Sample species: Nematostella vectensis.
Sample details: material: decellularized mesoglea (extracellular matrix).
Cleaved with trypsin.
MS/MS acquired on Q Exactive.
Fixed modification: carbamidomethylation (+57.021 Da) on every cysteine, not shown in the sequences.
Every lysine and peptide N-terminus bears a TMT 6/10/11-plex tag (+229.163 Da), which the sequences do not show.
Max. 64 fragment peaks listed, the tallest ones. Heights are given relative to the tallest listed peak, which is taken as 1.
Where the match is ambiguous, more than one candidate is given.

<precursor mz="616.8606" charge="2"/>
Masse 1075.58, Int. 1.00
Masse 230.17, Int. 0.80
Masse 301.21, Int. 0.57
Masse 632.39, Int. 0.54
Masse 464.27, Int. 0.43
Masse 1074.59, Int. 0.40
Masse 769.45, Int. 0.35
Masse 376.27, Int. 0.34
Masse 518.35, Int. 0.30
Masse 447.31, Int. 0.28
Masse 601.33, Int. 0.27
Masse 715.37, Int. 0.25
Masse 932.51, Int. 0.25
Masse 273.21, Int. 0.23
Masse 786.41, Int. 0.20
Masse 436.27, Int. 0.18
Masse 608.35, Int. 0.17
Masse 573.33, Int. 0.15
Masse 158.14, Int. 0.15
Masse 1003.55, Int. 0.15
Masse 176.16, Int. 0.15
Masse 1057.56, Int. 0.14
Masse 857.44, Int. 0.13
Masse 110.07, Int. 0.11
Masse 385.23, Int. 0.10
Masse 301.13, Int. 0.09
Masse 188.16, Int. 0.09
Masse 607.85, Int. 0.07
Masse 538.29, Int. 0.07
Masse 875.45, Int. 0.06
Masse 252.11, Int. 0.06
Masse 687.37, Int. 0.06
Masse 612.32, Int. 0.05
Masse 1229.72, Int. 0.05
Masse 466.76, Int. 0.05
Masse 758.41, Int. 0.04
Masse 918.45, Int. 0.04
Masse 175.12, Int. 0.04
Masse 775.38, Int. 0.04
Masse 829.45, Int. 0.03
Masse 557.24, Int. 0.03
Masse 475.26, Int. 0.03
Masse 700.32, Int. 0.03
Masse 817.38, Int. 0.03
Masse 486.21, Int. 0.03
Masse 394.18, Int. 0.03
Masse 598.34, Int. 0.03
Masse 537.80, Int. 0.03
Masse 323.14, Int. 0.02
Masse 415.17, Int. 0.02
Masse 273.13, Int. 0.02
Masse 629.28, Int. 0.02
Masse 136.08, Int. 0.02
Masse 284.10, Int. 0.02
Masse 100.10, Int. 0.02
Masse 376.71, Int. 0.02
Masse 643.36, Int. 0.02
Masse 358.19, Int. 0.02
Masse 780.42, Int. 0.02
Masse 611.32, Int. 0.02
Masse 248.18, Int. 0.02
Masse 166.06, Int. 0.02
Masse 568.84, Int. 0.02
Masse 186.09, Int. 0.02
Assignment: AYHNAAK
Confidence: 0.99
PTMs: only the fixed ones; Precursor error: -1.0 ppm; Bond coverage: 6 of 6; Protein's organism: Nematostella vectensis; Measured neutral mass: 1231.707 Da; Order not fixed by the main ion series: none
Identified fragments:
110.07: imm(H)
136.08: imm(Y)
186.09: internal NA
230.17: cleaved tag
252.11: internal HN
273.13: internal YH-CO
273.21: a1
301.13: internal YH
301.21: b1
323.14: internal HNA
358.19: b4 2+
376.27: y1
376.71: y5-NH3 2+
385.23: y5 2+
394.18: internal HNAA
415.17: internal YHN
436.27: a2
447.31: y2
464.27: b2
466.76: y6 2+
486.21: internal YHNA
518.35: y3
573.33: a3
601.33: b3
607.85: p-H2O 2+
608.35: p-NH3 2+
632.39: y4
687.37: a4
715.37: b4
758.41: a5
769.45: y5
786.41: b5
829.45: a6
857.44: b6
932.51: y6